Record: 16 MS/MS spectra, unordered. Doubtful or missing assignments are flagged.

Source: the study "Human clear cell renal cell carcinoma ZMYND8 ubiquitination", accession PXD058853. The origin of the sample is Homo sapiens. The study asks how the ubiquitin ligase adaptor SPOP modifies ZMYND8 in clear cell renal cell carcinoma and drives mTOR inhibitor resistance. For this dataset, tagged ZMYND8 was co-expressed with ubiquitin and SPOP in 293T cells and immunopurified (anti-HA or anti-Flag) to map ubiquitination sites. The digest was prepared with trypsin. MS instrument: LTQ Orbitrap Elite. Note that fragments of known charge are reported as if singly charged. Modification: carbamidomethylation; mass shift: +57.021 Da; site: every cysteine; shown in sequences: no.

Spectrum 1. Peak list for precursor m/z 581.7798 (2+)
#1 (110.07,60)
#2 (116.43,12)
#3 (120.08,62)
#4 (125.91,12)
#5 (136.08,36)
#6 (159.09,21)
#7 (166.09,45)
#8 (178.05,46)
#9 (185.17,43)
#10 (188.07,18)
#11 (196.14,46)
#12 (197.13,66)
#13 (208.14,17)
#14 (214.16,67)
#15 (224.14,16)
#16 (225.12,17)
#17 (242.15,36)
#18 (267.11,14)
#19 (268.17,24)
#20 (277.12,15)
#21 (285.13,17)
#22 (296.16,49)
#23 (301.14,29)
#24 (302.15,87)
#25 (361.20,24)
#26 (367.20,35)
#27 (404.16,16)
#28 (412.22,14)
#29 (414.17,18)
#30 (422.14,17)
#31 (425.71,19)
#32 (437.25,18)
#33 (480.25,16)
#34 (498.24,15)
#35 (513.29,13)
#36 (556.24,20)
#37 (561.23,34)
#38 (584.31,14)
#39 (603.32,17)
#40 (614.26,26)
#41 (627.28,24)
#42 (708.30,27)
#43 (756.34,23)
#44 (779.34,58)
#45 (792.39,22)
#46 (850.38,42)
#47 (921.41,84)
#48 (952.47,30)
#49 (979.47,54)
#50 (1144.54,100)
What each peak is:
166.09: y1 +F
561.23: y4 +HEE
708.30: y5 +F
779.34: y6 +A
850.38: y7 +A
921.41: y8 +A
242.15: b2 +QL
277.12: y2-H2O
224.14: b2-H2O
225.12: b2-NH3
296.16: b3-NH3
367.20: b4-NH3
437.25: b5-H2O
361.20: b7-H2O 2+
425.71: b8-H2O 2+
979.47: b9-H2O
214.16: a2
267.11: internal-HE
285.13: internal-FH
110.07: imm H
120.08: imm F
Possible identities: {"QLAAAFHEEF": "99%"}

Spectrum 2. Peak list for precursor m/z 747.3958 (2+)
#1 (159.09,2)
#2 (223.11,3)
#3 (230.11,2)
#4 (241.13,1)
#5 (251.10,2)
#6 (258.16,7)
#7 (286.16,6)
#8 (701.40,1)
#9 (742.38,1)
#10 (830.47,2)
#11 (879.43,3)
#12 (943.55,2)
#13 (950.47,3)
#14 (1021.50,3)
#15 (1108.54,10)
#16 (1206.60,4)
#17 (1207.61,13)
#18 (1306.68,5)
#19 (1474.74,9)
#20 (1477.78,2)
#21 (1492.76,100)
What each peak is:
830.47: y7
943.55: y8 +L
251.10: b2 +SY
223.11: a2
Possible identities: {"SYATQLEAILEQK": "85%", "anything else": "15%"}

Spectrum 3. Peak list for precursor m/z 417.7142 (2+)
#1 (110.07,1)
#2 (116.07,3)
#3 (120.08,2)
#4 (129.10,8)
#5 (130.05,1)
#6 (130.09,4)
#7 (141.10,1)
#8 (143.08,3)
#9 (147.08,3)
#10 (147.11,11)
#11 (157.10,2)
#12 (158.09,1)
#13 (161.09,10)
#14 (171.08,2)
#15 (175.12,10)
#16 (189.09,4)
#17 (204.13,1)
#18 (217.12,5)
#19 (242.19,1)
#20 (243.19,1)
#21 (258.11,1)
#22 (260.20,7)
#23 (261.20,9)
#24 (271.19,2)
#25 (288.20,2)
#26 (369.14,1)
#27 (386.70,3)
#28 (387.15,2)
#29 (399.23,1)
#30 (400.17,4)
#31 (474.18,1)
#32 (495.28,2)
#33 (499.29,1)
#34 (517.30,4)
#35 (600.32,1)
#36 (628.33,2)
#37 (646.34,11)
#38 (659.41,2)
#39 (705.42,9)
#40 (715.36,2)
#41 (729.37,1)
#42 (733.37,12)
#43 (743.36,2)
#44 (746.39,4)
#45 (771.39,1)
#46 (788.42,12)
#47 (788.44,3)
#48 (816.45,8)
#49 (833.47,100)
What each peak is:
147.11: y1 +K
260.20: y2 +I
517.30: y4 +EQ
646.34: y5 +E
733.37: y6 +S
189.09: b2 +TS
129.10: y1-H2O
130.09: y1-NH3
242.19: y2-H2O
499.29: y4-H2O
628.33: y5-H2O
715.36: y6-H2O
171.08: b2-H2O
161.09: a2
474.18: internal-SEEQ
Possible identities: {"TSEEQIK": "99%"}

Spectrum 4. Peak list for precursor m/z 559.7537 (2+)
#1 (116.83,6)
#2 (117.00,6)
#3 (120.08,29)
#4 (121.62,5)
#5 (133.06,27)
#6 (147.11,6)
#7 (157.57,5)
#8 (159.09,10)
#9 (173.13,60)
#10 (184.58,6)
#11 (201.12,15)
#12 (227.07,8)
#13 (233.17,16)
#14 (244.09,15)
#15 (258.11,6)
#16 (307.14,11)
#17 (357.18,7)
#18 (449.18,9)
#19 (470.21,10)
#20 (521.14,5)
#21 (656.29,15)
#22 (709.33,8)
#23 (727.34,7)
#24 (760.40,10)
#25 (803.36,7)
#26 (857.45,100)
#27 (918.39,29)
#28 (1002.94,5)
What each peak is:
147.11: y1 +K
307.14: y2 +C
470.21: y3 +Y
656.29: y4 +W
803.36: y5 +F
918.39: y6 +D
201.12: b2 +SL
173.13: a2
449.18: internal-DFW
120.08: imm F
159.09: imm W
Possible identities: {"SLDFWYCK": "99%"}

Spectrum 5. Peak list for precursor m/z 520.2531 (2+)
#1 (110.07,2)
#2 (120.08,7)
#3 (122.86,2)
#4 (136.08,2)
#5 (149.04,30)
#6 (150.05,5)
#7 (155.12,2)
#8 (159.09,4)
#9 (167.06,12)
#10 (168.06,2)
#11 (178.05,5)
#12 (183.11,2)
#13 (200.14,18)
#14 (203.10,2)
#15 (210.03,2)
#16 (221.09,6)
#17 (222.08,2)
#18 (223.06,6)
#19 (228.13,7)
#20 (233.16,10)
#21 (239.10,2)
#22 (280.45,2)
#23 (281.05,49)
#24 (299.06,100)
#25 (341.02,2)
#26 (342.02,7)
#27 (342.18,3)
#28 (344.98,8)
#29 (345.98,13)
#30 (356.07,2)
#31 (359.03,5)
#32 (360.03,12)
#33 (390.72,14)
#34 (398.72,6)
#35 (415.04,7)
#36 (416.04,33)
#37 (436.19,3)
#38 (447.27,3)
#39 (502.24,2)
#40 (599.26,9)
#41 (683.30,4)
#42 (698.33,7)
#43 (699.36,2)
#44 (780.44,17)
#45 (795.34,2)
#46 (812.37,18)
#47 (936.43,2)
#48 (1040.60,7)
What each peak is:
436.19: y3 +TCR
599.26: y4 +Y
698.33: y5 +V
812.37: y6 +N
228.13: b2 +NL
342.18: b3 +N
795.34: y6-NH3
200.14: a2
136.08: imm Y
Possible identities: {"NLNVYTCR": "65%", "anything else": "35%"}

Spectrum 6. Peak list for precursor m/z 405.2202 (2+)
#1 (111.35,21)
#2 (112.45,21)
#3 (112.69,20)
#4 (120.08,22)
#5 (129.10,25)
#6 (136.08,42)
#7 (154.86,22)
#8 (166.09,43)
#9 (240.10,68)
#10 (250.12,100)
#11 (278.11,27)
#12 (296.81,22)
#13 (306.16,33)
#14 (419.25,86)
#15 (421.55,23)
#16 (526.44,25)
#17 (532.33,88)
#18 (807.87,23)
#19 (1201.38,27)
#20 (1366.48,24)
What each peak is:
306.16: y2 +MR
419.25: y3 +L
532.33: y4 +L
278.11: b3 +YGG
250.12: a3
136.08: imm Y
Possible identities: {"YGGLLMR": "85%", "anything else": "15%"}

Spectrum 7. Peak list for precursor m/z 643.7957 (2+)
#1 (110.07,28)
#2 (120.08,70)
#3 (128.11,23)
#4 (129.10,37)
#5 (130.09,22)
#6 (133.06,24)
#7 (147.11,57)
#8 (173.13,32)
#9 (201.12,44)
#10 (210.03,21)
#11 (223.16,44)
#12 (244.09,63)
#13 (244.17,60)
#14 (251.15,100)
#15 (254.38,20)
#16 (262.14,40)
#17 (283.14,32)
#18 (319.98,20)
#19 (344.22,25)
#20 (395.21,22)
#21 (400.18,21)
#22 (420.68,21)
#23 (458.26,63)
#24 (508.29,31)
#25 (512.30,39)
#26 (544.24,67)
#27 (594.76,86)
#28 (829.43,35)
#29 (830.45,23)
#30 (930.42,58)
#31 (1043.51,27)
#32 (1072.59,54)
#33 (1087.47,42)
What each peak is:
395.21: y3 +YGR
508.29: y4 +L
930.42: y7 +CDF
1043.51: y8 +I
244.09: b2 +DQ
120.08: imm F
Possible identities: {"DQICDFLYGR": "80%", "anything else": "20%"}

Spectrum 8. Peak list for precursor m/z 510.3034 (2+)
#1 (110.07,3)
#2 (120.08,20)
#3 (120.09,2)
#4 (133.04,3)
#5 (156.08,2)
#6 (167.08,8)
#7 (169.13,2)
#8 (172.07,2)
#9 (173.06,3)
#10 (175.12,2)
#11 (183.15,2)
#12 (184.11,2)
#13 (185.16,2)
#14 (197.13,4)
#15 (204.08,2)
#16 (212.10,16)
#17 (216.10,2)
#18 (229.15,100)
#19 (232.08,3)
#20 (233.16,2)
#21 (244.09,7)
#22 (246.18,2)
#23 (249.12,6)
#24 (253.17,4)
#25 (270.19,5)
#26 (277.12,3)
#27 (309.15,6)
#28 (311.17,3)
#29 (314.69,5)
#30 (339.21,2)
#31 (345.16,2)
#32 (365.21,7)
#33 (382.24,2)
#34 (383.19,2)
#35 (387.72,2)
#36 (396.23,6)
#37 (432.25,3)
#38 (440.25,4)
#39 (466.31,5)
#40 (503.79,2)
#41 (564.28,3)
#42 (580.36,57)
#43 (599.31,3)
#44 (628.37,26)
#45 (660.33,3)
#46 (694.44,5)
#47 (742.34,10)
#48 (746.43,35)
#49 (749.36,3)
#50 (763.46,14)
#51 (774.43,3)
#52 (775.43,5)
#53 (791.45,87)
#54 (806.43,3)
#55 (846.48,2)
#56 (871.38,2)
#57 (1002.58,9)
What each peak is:
229.15: y2 +PL
440.25: y4 +PN
270.19: b2 +LR
466.31: b4 +PV
580.36: b5 +N
339.21: b6 2+ +P
791.45: b7 +N
396.23: b7 2+
253.17: b2-NH3
774.43: b7-NH3
387.72: b7-NH3 2+
763.46: a7
169.13: internal-PV-CO
184.11: internal-NP-CO
197.13: internal-PV
212.10: internal-NP
311.17: internal-PVN
Possible identities: {"LRPVNPNPL": "95%"}

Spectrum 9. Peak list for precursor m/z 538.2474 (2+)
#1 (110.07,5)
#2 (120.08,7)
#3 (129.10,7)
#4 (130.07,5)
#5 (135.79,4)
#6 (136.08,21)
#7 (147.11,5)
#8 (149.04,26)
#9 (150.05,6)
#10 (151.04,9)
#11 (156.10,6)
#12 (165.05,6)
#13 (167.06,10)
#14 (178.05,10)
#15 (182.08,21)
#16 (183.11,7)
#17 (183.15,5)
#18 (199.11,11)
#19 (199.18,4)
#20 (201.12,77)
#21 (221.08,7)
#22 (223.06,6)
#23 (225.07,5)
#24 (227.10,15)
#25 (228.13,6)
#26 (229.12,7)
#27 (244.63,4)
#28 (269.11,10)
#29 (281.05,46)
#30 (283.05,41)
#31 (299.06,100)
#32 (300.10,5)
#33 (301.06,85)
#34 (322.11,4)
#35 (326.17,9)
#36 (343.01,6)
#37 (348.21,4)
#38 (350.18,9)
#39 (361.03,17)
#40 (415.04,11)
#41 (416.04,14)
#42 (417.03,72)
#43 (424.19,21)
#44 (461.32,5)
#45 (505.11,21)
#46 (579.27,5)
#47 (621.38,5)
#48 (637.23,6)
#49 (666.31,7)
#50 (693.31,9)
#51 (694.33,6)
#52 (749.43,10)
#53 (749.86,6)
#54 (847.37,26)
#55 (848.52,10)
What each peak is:
182.08: y1 +Y
269.11: y2 +S
637.23: y5 +HAC
847.37: y7 +PI
424.19: y7 2+
229.12: b2 +DL
326.17: b3 +P
201.12: a2
579.27: internal-PIHAC
110.07: imm H
136.08: imm Y
Possible identities: {"DLPIHACSY": "65%", "anything else": "35%"}

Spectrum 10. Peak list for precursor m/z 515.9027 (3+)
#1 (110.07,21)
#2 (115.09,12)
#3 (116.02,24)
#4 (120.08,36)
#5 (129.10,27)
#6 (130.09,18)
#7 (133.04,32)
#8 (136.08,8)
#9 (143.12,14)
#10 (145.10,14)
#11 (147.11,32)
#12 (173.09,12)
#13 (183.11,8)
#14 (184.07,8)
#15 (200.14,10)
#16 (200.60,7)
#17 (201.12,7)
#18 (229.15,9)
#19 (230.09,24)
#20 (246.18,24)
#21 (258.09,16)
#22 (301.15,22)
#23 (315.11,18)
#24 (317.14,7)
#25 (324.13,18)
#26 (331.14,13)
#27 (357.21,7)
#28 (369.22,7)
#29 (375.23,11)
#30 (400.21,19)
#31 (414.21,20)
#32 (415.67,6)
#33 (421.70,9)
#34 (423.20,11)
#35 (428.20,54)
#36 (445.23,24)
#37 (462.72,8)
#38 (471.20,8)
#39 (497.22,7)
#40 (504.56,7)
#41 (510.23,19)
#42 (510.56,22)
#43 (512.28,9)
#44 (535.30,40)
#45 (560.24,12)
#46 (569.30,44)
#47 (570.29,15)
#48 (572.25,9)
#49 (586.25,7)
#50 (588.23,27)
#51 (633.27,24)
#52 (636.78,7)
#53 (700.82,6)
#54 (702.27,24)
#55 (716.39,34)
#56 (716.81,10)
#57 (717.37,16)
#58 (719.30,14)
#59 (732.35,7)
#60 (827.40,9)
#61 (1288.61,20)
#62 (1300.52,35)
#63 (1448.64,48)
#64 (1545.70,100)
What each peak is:
147.11: y1 +K
246.18: y2 +V
375.23: y3 +E
512.28: y4 +H
569.30: y5 +G
1288.61: y11
1448.64: y12 +C
258.09: b2 +PC
315.11: b3 +G
428.20: b4 +L
588.23: b5 +C
702.27: b6 +N
1300.52: b11
129.10: y1-H2O
130.09: y1-NH3
229.15: y2-NH3
357.21: y3-H2O
827.40: y7-NH3
414.21: y7-NH3 2+
230.09: a2
510.23: p-NH3 3+
1545.70: p
324.13: internal-GHE
331.14: internal-CGL
423.20: internal-GHEV
471.20: internal-FGHE
110.07: imm H
120.08: imm F
133.04: imm C(cam)
Possible identities: {"PCGLCNQFGHEVK": "99%"}

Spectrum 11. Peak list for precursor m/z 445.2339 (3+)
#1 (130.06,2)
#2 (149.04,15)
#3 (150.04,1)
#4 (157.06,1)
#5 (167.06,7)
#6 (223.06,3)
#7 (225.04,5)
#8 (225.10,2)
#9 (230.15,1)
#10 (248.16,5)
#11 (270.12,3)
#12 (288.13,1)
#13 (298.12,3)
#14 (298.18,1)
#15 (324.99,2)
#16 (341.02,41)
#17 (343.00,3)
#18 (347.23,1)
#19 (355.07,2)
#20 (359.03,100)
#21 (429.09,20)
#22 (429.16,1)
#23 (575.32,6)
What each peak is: no ion series assigned
Possible identities: none found

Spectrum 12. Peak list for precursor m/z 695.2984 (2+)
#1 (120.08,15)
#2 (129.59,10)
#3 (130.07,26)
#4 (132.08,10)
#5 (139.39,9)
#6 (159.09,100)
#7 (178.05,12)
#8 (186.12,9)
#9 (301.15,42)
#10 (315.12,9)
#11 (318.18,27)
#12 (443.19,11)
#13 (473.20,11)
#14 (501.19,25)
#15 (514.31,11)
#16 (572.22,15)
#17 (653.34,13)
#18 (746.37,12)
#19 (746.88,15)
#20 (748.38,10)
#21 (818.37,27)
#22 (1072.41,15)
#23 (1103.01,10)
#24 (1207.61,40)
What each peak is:
318.18: y2 +WL
818.37: y6
443.19: b4
572.22: b5 +E
1072.41: b9
501.19: internal-NEQE
159.09: imm W
Possible identities: {"ANEQEPCGWWL": "70%", "anything else": "30%"}

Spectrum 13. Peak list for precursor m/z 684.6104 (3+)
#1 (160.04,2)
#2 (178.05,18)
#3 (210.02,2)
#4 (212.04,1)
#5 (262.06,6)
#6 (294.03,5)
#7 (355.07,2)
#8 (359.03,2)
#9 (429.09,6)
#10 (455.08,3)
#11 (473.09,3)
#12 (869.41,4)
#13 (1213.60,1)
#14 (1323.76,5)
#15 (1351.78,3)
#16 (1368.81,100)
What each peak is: no ion series assigned
Possible identities: none found

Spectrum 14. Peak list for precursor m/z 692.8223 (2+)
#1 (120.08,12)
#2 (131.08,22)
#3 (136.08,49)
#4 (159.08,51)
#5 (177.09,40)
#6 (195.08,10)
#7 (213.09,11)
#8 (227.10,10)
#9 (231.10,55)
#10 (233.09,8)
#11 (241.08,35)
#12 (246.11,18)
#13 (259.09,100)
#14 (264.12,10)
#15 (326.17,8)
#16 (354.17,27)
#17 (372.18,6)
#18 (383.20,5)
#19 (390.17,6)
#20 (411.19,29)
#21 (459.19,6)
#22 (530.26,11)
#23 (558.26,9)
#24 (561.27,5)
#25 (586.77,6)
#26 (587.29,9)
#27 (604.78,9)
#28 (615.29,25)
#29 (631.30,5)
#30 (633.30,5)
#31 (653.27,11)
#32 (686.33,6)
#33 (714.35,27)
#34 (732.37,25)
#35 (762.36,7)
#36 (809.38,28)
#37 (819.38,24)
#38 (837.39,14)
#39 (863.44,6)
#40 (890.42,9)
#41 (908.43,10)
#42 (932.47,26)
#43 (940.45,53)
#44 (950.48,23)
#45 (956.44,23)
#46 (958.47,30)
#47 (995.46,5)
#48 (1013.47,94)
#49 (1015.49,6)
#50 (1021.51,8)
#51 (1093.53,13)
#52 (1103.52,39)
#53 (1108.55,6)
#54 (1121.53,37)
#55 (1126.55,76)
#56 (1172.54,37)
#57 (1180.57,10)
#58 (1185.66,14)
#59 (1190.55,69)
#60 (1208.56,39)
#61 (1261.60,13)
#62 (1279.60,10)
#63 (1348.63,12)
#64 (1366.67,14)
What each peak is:
177.09: y2 +AS
264.12: y3 +S
653.27: y6 +PEY
809.38: y7 +R
956.44: y8 +F
1013.47: y9 +G
1126.55: y10 +L
259.09: b2 +EE
372.18: b3 +L
732.37: b6 +GFR
958.47: b8 +PE
1121.53: b9 +Y
561.27: b9 2+
1208.56: b10 +S
604.78: b10 2+
1279.60: b11 +A
159.08: y2-H2O
246.11: y3-H2O
995.46: y9-H2O
1108.55: y10-H2O
241.08: b2-H2O
354.17: b3-H2O
411.19: b4-H2O
558.26: b5-H2O
714.35: b6-H2O
940.45: b8-H2O
1103.52: b9-H2O
1190.55: b10-H2O
1261.60: b11-H2O
631.30: b11-H2O 2+
231.10: a2
1093.53: a9
1180.57: a10
227.10: internal-PE
383.20: internal-RPE
390.17: internal-PEY
120.08: imm F
136.08: imm Y
Possible identities: {"EELGFRPEYSAS": "99%"}

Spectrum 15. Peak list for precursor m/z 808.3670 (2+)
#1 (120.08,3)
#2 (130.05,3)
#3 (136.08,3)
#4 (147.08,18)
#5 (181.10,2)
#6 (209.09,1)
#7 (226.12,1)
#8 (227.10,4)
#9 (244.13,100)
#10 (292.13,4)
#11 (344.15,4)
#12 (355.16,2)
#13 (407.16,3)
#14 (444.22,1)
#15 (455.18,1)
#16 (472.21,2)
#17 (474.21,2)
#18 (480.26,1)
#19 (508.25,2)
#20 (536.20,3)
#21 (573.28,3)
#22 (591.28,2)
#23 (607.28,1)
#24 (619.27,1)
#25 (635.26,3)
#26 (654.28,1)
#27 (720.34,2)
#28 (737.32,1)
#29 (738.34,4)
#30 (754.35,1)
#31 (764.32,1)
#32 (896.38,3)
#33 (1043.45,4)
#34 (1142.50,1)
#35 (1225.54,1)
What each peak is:
147.08: y1 +Q
244.13: y2 +P
573.28: y5 +VTE
292.13: b2 +YQ
407.16: b3 +D
536.20: b4 +E
635.26: b5 +V
896.38: b8 +FGG
1043.45: b9 +F
1142.50: b10 +V
130.05: y1-NH3
226.12: y2-H2O
227.10: y2-NH3
355.16: y3-H2O
764.32: b6-H2O
1225.54: b11-H2O
607.28: a5
344.15: internal-DEV
120.08: imm F
136.08: imm Y
Possible identities: {"YQDEVFGGFVTEPQ": "99%"}

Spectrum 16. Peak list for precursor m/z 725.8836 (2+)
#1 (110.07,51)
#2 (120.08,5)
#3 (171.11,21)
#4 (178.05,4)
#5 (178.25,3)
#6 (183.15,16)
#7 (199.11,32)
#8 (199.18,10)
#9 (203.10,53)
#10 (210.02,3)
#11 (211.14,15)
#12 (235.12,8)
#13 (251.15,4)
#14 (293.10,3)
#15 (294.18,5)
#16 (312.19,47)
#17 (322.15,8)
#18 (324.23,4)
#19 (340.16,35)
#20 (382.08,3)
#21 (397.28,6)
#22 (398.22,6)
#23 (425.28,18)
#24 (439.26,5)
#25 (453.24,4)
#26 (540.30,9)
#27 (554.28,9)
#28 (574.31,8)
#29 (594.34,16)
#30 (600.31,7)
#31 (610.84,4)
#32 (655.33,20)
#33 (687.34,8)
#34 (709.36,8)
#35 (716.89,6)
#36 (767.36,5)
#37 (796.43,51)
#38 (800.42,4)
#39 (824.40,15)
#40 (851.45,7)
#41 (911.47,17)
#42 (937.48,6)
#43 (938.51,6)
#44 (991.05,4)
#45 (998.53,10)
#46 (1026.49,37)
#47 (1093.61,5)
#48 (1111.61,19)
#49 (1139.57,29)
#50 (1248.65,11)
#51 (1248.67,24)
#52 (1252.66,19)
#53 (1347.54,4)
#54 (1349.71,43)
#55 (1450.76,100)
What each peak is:
203.10: y2 +PS
340.16: y3 +H
453.24: y4 +I
600.31: y5 +F
796.43: y7 +PV
911.47: y8 +D
1026.49: y9 +D
1139.57: y10 +L
1252.66: y11 +L
1349.71: y12 +P
199.11: b2 +TP
312.19: b3 +L
425.28: b4 +L
540.30: b5 +D
655.33: b6 +D
851.45: b8 +PV
998.53: b9 +F
1111.61: b10 +I
1248.67: b11 +H
322.15: y3-H2O
294.18: b3-H2O
1093.61: b10-H2O
171.11: a2
397.28: a4
716.89: p-H2O 2+
1450.76: p
183.15: internal-PL-CO
211.14: internal-PL
235.12: internal-HP
251.15: internal-IH
324.23: internal-PLL
398.22: internal-FIH
554.28: internal-PLLDD
594.34: internal-PVFIH
110.07: imm H
120.08: imm F
Possible identities: {"TPLLDDPVFIHPS": "99%"}